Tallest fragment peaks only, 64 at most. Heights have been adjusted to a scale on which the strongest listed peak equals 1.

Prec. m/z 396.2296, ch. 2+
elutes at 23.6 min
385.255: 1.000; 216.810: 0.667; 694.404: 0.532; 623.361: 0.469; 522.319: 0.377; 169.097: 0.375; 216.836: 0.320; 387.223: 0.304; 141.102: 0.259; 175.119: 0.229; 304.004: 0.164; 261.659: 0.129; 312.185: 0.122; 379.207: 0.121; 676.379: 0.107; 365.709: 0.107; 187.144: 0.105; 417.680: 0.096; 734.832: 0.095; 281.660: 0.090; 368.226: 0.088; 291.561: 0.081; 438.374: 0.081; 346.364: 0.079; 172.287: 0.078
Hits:
1) PATHPIR, probability 99%
Explained intensity: 66%; Cleavages seen: 5 of 6; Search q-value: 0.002; From protein: 14-3-3 protein eta (ywhah, Q7T3G2); Position in protein: 165-171; Species: Danio rerio; Precursor neutral mass: 790.445 Da; Termini: one end was not made by the enzyme; Residues whose order the peaks leave open: P5-I6
Ions assigned:
* 385.255 = y3
* 694.404 = y6
* 623.361 = y5
* 522.319 = y4
* 169.097 = b2
* 387.223 = parent-18^2
* 141.102 = a2
* 175.119 = y1
* 261.659 = y4^2
* 312.185 = y5^2
* 676.379 = y6-18
* 368.226 = y3-17

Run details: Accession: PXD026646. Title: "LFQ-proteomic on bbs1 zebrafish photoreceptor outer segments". Source organism: Danio rerio. Proteins were subjected to digestion with trypsin. The measurements used Q Exactive HF as the mass spectrometer and HCD for fragmentation.